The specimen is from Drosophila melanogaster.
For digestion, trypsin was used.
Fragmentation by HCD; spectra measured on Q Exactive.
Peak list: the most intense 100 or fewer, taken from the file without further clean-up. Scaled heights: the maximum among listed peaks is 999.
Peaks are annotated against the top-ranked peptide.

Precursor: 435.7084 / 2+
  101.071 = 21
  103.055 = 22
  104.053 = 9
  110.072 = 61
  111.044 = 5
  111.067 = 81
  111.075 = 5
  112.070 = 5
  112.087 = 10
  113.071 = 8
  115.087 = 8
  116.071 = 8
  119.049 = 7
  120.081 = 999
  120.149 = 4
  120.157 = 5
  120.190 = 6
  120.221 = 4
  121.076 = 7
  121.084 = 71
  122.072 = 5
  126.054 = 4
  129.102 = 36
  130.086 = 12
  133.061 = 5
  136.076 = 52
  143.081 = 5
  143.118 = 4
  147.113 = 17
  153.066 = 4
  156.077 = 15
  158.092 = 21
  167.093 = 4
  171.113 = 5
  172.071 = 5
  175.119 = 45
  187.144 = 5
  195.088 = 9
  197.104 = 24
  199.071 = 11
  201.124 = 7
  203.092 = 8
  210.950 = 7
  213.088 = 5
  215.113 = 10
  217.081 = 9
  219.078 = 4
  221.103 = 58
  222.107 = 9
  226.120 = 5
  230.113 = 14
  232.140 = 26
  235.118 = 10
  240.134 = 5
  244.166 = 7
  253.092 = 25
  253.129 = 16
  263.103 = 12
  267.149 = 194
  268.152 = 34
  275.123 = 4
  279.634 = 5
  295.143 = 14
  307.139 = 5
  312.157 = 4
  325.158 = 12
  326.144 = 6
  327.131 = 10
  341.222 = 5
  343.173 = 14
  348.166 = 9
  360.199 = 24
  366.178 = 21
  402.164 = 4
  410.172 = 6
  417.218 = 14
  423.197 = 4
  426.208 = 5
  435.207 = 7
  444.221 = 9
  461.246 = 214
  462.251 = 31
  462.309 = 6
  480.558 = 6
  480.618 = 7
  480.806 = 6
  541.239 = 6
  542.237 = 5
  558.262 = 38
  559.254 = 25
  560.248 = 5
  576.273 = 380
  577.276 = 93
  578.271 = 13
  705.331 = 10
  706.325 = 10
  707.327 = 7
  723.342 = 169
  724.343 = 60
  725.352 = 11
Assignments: y1 = 175.119; y2 = 232.140; y3 = 360.199; y4 = 461.246; y5 = 576.273; y6 = 723.342; b2 = 295.143; b3 = 410.172; y1-NH3 = 158.092; y2-NH3 = 215.113; y3-NH3 = 343.173; y4-NH3 = 444.221; y5-H2O = 558.262; y5-H2O^2 = 279.634; y6-H2O = 705.331; a2 = 267.149; internal DT-H2O = 199.071; internal DT = 217.081; internal TQ = 230.113; internal FD = 263.103; internal DTQG = 402.164; immonium Q = 101.071; immonium R-NH3 = 112.087; immonium F = 120.081; a2 iso1 = 268.152; y4 iso1 = 462.251; y5 iso1 = 577.276; y6 iso1 = 724.343; y6 iso2 = 725.352
Peptide call: FFDTQGR
Probability: 99%
Calculated monoisotopic mass: 869.4032 Da
Precursor error: -1.1 ppm
Share of listed intensity explained: 74%
Cleavages seen: 6 of 6
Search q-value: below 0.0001
Source protein: CG9135 protein (Dmel\CG9135, Q9VMI5)
Taxon: Drosophila melanogaster
Measured neutral mass: 869.402 Da
Residues the ladder does not order: none